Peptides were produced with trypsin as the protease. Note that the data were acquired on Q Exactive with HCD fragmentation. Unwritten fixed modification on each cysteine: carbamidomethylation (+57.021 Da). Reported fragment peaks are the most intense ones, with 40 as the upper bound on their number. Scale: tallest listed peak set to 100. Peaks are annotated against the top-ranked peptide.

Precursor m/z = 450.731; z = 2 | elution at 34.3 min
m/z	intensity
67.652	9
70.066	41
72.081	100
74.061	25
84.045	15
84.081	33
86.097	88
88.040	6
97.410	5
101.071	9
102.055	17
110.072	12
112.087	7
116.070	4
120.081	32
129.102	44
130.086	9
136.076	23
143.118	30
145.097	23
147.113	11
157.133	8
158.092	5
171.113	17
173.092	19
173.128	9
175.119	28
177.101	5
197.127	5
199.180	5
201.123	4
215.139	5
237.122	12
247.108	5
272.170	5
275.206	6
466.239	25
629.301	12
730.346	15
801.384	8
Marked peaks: 175.119 = y1, 466.239 = y4, 629.301 = y5, 730.346 = y6, 801.384 = y7, 171.113 = b2, 158.092 = y1-NH3, 143.118 = a2, 72.081 = immonium V, 74.061 = immonium T, 112.087 = immonium R-NH3, 120.081 = immonium F, 136.076 = immonium Y
Peptide candidates:
  VATYGFSR, probability 99%
Formula: C41H61N11O12
Theoretical neutral mass: 899.4501 Da
Residues the ladder does not order: G5-S7